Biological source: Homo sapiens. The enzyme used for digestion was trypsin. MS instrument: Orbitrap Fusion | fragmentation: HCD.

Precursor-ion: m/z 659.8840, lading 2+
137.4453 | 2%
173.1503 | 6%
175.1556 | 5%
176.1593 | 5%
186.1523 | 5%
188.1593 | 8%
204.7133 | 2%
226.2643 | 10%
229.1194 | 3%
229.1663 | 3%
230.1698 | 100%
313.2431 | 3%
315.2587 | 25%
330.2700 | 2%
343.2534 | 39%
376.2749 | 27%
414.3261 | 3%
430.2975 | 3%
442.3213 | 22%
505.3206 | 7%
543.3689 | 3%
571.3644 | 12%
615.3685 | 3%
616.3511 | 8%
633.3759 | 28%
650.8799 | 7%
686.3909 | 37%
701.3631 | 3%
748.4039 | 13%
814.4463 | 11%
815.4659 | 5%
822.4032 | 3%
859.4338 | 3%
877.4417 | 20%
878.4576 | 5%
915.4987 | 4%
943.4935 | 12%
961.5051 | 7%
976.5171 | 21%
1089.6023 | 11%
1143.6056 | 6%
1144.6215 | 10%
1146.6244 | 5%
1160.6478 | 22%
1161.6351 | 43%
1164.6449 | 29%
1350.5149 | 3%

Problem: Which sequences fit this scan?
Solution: [+229.1629]-LVEDQEK[+229.1629] [very high, 99%]

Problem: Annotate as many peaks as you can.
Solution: tag ion at 230.1698, b1 at 343.2534, b4 at 686.3909, y3 at 633.3759, y1 at 376.2749, a1 at 315.2587, b2 at 442.3213, y6 at 976.5171, y5 at 877.4417, y4 at 748.4039, b6 at 943.4935, b3 at 571.3644, b5 at 814.4463, y3-NH3 at 616.3511, y2 at 505.3206, parent-H2O^2+ at 650.8799, a6 at 915.4987, a2 at 414.3261, y5-H2O at 859.4338, y3-H2O at 615.3685, internal VE at 229.1194, a3 at 543.3689

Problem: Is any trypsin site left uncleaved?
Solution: No, none.

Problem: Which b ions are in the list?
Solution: b1, b2, b3, b4, b5 and b6.

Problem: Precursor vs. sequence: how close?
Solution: Error in ppm: -0.9 (calculated m/z 659.8846).

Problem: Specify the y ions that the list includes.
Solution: y1, y2, y3, y4, y5 and y6.